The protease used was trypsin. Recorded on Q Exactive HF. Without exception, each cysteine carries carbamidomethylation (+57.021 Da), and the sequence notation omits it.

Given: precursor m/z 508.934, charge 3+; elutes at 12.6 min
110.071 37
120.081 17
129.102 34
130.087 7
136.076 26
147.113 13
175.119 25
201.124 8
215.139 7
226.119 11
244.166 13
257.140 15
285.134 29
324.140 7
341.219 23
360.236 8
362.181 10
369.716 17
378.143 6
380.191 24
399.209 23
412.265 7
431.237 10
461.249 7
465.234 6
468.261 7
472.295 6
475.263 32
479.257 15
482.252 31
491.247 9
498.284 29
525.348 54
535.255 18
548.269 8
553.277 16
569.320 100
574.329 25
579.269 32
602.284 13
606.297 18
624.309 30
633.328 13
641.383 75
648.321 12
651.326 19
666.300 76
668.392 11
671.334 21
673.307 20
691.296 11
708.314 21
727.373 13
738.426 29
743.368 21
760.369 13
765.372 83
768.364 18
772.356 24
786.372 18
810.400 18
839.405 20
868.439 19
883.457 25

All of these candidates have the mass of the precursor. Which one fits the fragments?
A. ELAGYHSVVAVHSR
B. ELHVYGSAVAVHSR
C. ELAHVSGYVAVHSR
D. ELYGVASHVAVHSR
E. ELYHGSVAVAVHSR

It's B: ELHVYGSAVAVHSR.

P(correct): 0.99
What each peak is: 110.071 -> Imm-H, 136.076 -> Imm-Y, 175.119 -> y1+, 215.139 -> a2+, 341.219 -> int AVAV, 362.181 -> b3-H2O+, 380.191 -> b3+, 399.209 -> y3+, 461.249 -> b4-H2O+, 479.257 -> b4+, 498.284 -> y4+, 569.320 -> y5+, 624.309 -> b5-H2O+, 633.328 -> y12-NH3++, 668.392 -> y6+, 768.364 -> b7-H2O+, 786.372 -> b7+, 839.405 -> b8-H2O+, 883.457 -> y9+